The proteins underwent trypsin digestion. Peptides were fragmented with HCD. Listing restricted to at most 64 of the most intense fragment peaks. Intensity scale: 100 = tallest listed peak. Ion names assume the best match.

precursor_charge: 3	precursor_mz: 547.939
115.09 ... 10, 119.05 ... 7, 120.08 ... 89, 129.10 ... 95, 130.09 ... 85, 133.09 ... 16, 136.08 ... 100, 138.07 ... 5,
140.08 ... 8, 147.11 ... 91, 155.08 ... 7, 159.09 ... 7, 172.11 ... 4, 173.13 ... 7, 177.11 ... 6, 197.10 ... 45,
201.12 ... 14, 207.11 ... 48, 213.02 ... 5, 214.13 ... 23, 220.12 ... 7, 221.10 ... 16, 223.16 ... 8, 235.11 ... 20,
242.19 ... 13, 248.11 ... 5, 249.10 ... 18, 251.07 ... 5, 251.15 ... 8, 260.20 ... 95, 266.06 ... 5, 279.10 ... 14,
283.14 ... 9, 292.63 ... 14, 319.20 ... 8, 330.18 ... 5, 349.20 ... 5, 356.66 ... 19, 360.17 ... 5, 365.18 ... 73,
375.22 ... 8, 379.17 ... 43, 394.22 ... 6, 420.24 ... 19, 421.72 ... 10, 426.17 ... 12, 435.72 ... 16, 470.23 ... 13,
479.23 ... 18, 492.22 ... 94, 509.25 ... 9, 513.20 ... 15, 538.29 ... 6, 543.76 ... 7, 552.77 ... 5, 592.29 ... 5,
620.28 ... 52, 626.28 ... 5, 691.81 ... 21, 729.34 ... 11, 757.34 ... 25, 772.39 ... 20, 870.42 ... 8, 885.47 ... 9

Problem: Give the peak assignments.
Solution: 147.11 is y1+ +K | 260.20 is y2+ +L | 375.22 is y3+ +D | 538.29 is y4+ +Y | 772.39 is y6+ +SF | 885.47 is y7+ +L | 214.13 is b2+ +GR | 492.22 is b4+ +YD | 620.28 is b5+ +Q | 757.34 is b6+ +H | 379.17 is b6++ | 870.42 is b7+ +L | 435.72 is b7++ | 479.23 is b8++ +S | 552.77 is b9++ +F | 691.81 is b11++ +YD | 129.10 is y1-H2O+ | 130.09 is y1-NH3+ | 242.19 is y2-H2O+ | 197.10 is b2-NH3+ | 360.17 is b3-NH3+ | 470.23 is b8-H2O++ | 543.76 is b9-H2O++ | 349.20 is a3+ | 592.29 is a5+ | 729.34 is a6+ | 173.13 is internal-LS-CO | 201.12 is internal-LS | 207.11 is internal-SF-CO | 223.16 is internal-HL-CO | 235.11 is internal-SF | 251.15 is internal-HL | 279.10 is internal-YD | 426.17 is internal-FYD | 513.20 is internal-SFYD | 120.08 is immonium F | 136.08 is immonium Y

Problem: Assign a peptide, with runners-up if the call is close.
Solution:
1. GRYDQHLSFYDLK | 99%

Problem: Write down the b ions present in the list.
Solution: b2, b4, b5, b6, b7, b8, b9 and b11.

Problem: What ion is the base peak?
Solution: The ion observed at m/z 136.08 is immonium Y. It represents the immonium ion of tyrosine.

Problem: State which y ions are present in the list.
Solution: y1, y2, y3, y4, y6 and y7.